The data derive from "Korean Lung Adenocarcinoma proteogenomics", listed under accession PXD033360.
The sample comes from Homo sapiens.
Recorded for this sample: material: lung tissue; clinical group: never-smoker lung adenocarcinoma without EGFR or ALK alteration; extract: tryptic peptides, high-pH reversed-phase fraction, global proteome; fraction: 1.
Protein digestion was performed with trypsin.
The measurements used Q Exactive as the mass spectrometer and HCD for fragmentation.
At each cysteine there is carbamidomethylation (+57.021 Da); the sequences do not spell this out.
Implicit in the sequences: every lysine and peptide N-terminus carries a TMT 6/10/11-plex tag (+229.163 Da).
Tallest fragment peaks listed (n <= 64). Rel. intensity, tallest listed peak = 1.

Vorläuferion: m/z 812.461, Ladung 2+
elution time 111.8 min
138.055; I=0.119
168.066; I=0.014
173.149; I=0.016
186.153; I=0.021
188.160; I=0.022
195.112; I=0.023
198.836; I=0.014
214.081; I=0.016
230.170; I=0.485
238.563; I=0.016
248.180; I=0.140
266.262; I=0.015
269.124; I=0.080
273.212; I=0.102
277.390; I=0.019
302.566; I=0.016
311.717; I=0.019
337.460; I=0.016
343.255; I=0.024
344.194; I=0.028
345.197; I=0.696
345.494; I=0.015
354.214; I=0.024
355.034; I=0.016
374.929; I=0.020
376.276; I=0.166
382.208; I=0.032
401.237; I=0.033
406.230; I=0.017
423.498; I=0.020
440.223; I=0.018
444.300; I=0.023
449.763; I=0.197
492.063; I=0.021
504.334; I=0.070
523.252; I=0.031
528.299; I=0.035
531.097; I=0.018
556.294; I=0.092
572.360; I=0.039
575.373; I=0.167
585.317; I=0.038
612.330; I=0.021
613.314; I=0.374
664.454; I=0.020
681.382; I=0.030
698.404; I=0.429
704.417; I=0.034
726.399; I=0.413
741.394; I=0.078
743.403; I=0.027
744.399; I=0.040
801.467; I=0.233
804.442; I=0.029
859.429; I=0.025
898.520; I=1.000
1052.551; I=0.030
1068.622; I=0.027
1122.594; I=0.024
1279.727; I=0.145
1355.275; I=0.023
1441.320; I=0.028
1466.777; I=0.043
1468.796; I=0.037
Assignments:
195.112 int. PP
230.170 whole tag
269.124 int. PNG
345.197 b1
376.276 y1
382.208 int. PNGL
401.237 y5++
449.763 y6++
504.334 y2
523.252 int. PPEAQ
528.299 a3
556.294 b3
575.373 y3
585.317 a4
613.314 b4
698.404 a5
704.417 y4
726.399 b5
801.467 y5
898.520 y6
1068.622 y8
1279.727 y10
Best candidate: DPNGLPPEAQK, 99%
Mods: only the fixed ones; Calculated monoisotopic mass: 1622.9034 Da; Share of listed intensity explained: 79%; Backbone bonds with an ion: 9 of 10; Species: Homo sapiens; Measured neutral mass: 1622.907 Da; Order taken from the database: P2-N3